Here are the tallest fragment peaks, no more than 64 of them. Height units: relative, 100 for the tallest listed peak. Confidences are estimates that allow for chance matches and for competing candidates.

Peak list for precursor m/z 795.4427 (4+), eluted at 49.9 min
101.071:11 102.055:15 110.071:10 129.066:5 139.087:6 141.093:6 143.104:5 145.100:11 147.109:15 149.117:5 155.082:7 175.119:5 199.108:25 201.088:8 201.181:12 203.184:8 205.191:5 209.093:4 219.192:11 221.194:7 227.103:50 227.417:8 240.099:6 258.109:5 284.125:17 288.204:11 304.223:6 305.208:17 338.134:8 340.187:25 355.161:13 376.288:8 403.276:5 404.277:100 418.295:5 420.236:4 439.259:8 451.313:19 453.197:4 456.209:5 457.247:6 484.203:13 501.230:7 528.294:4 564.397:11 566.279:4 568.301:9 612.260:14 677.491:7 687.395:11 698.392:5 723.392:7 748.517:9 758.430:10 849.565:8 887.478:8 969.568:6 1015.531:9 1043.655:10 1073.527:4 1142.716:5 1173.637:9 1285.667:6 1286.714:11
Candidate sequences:
1) (itraq8)-VPGEAEQPEPELVEVEVGHTALLK(itraq8) - 99%
Modified residues: an iTRAQ 8-plex tag on the N-terminus and an iTRAQ 8-plex tag on K24
Backbone bonds with an ion: 13 of 23
Observed mass: 3177.742 Da
Fragment ions: 101.07 (imm Q), 102.06 (imm E), 110.07 (imm H), 258.11 (internal GEA), 284.13 (internal PGE), 305.21 (whole tag), 340.19 (internal PEL), 355.16 (internal EQP), 376.29 (a1), 404.28 (b1), 451.31 (y1), 453.20 (internal PEPE), 484.20 (internal EQPE), 564.40 (y2), 566.28 (internal PEPEL), 612.26 (internal PGEAEQ), 677.49 (y3), 687.40 (b4), 748.52 (y4), 758.43 (b5), 849.57 (y5), 887.48 (b6), 969.57 (y15^2), 1015.53 (b7), 1043.66 (y7), 1142.72 (y8)

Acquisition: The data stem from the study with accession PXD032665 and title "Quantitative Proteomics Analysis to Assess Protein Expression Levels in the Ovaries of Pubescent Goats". Sampled organism(s): Capra hircus. Experimental condition: strain: Anhui white goat; material: ovary; itraq mix: prepubertal and pubertal ovaries. Enzymatic digestion was performed using trypsin. Data acquired on Q Exactive HF.